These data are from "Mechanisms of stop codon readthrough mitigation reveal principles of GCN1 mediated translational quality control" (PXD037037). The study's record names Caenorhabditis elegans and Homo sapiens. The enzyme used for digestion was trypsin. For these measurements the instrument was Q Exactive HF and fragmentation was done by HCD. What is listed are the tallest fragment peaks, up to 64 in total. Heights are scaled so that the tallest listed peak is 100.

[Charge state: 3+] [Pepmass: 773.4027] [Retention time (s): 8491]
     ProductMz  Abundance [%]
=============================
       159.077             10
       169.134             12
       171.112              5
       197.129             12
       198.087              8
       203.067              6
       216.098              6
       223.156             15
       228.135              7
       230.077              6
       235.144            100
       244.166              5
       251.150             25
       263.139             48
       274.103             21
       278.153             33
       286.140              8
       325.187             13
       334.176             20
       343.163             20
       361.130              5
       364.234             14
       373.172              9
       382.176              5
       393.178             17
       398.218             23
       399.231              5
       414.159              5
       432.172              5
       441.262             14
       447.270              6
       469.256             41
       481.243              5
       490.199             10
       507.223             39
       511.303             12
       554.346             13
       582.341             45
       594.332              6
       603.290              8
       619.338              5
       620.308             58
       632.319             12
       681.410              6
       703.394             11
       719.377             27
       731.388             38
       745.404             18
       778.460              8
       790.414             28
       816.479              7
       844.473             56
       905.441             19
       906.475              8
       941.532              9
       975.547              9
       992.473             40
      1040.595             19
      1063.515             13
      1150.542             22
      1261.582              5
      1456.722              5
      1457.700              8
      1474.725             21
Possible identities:
- VYAFLHIPVQSASDAVLNDMK - 0.99
Formula: C105H164N26O31S
Monoisotopic mass: 2317.1777 Da
Explained intensity: 85%
Taxon: Caenorhabditis elegans
Stretches of unproven order: V1-Y2, M20-K21
Explained peaks: int. SA = 159.077, int. PV-CO = 169.134, int. AV = 171.112, int. PV = 197.129, int. QS-H2O = 198.087, int. SD = 203.067, int. QS = 216.098, int. LH-CO = 223.156, int. VQ = 228.135, int. ND = 230.077, a2 = 235.144, int. LH = 251.150, b2 = 263.139, int. ASD = 274.103, y2 = 278.153, int. DAV = 286.140, int. PVQ = 325.187, b3 = 334.176, int. LND = 343.163, int. LHI = 364.234, int. SDAV = 373.172, int. YAF = 382.176, y3 = 393.178, int. FLH = 398.218, int. HIPV = 447.270, int. AFLH = 469.256, b4 = 481.243, y4-NH3 = 490.199, y4 = 507.223, int. FLHI = 511.303, b5 = 594.332, b11-H2O(2+) = 619.338, y5 = 620.308, a6 = 703.394, y6 = 719.377, b6 = 731.388, y7 = 790.414, a7 = 816.479, b7 = 844.473, y8 = 905.441, b8 = 941.532, y9 = 992.473, b9 = 1040.595, y10 = 1063.515, y11 = 1150.542, y12-NH3 = 1261.582, y14-H2O = 1456.722, y14-NH3 = 1457.700, y14 = 1474.725